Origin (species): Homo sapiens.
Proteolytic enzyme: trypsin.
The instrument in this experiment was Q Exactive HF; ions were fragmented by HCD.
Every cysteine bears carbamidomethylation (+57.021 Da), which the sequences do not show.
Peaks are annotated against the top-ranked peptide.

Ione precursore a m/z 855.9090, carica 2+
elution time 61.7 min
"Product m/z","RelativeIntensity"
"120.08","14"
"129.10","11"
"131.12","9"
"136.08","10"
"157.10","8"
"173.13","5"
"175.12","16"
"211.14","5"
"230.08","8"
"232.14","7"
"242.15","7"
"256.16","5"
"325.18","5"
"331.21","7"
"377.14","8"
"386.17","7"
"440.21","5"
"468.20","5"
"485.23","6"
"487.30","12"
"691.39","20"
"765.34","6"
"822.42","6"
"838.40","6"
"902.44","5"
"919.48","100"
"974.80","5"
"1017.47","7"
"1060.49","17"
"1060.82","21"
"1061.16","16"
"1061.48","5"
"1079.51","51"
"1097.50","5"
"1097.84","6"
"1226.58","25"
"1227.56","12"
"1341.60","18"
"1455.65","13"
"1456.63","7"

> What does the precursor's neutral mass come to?
First m/z − 1.00728, then × 2: 1709.803 Da.

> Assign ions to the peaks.
- 175.12: y1
- 331.21: y2
- 487.30: y4
- 691.39: y6
- 822.42: y7
- 919.48: y8
- 1079.51: y9
- 1226.58: y10
- 1341.60: y11
- 1455.65: y12
- 157.10: b2
- 256.16: b3
- 485.23: b5
- 468.20: b5-NH3
- 129.10: a2
- 230.08: int(ND)
- 377.14: int(NDF)
- 386.17: int(GVND)
- 120.08: imm(F)

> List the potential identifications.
{"VGVNDFCPMGFGVK(fo)R": "90%"}

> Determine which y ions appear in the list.
y1, y2, y4, y6, y7, y8, y9, y10, y11 and y12.

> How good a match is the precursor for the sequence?
The mass error is +1.0 ppm, as the calculated m/z is 855.9082.